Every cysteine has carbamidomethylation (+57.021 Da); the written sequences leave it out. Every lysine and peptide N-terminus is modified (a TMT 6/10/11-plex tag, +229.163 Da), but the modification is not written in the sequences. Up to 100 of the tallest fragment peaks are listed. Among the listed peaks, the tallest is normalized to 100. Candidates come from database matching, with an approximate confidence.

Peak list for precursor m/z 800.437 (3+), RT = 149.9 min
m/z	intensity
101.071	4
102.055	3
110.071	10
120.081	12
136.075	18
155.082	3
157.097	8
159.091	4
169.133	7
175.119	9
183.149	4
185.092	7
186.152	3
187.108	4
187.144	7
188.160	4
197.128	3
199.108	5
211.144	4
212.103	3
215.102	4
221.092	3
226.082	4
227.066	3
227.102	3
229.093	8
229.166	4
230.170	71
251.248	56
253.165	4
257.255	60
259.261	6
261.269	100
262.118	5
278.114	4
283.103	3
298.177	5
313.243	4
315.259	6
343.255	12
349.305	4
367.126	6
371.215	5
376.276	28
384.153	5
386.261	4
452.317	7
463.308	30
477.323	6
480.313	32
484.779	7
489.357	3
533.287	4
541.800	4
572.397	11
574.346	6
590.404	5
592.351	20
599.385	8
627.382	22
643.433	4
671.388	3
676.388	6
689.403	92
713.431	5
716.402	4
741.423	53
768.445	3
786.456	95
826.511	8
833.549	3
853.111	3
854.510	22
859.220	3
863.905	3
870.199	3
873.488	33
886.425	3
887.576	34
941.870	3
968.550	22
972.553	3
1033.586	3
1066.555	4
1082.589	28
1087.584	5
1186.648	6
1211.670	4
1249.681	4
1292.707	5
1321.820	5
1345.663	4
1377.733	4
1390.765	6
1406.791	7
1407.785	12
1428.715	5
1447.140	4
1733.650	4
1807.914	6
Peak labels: 376.28 y1 +K, 463.31 y2 +S, 592.35 y3 +E, 689.40 y4 +P, 786.46 y5 +P, 873.49 y6 +S, 972.55 y7 +V, 1087.58 y8 +D, 1186.65 y9 +V, 343.26 b1 +L, 480.31 b2 +H, 627.38 b3 +F, 741.42 b4 +N, 371.22 b4^2, 854.51 b5 +I, 968.55 b6 +N, 484.78 b6^2, 1082.59 b7 +N, 541.80 b7^2, 671.39 y4-18, 768.45 y5-18, 533.29 b7-17^2, 315.26 a1, 452.32 a2, 599.39 a3, 713.43 a4, 826.51 a5, 157.10 internal SP-28, 185.09 internal SP, 187.11 internal VS, 199.11 internal PE-28, 215.10 internal VD, 227.10 internal PE, 229.09 internal NN, 262.12 internal FN, 102.06 imm. E, 110.07 imm. H, 120.08 imm. F, 230.17 whole tag
Peptide: LHFNINNMVDVSPPESK, 0.90
Modified residues: only the fixed ones
Molecular formula: C101[13C]8H173N25[15N]2O31S
Calculated monoisotopic mass: 2398.2721 Da
Organism: Mytilus galloprovincialis
Order taken from the database: none

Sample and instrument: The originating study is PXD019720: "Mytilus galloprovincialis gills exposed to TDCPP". Sample source (organism): Mytilus galloprovincialis. Conditions of this sample: run type: fraction series; material: gills; mixed conditions: control, solvent control (acetone) and TDCPP 10 µg/L at 7 and 28 days; extract: high pH reversed-phase peptide fraction; fraction: fraction 6. The proteins underwent trypsin digestion. The mass spectrometer was LTQ Orbitrap Elite.